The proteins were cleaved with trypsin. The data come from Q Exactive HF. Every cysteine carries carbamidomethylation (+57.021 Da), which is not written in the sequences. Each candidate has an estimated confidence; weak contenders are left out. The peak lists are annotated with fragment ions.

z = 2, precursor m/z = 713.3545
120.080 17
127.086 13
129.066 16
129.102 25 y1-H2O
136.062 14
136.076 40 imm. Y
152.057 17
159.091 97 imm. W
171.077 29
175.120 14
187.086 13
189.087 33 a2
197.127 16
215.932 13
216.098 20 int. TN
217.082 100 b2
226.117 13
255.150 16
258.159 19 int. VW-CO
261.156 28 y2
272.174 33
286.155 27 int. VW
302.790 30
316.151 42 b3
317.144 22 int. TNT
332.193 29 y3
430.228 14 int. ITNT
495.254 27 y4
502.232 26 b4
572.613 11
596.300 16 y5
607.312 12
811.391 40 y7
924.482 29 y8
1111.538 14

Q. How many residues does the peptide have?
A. The peptide is 12 residues long.

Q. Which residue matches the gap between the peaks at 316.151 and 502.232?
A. Gap: 186.081 | Match: tryptophan (W) | Residue mass: 186.079

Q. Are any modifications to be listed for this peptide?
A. No, nothing to report.

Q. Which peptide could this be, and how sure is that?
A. TDVWITNTYANK, 99%